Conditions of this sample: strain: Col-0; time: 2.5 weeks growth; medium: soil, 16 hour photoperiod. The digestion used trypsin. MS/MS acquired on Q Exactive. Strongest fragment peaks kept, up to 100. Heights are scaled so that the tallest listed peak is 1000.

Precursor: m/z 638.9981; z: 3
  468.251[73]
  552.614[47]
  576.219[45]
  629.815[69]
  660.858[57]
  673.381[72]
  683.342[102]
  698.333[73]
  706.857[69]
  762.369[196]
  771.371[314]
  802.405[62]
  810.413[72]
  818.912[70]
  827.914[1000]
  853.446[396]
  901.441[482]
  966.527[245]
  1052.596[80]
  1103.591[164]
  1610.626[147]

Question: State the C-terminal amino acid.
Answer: Lysine (K)

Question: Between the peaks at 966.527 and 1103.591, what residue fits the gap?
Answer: Peak-to-peak difference 137.064; matches histidine (H), residue mass 137.059.

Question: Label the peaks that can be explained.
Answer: 468.251 [y4], 683.342 [y6], 853.446 [y8], 966.527 [y9], 1103.591 [y10], 706.857 [y13^2], 771.371 [y14^2], 827.914 [y15^2], 901.441 [y16^2], 698.333 [y13-17^2], 762.369 [y14-18^2], 818.912 [y15-18^2]

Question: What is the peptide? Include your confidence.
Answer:
- IFLEDGHHIGISQSYAK, 0.99

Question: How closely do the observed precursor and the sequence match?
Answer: The m/z calculates to 638.9951, so the error is +4.6 ppm.

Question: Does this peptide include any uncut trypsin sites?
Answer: Zero missed sites.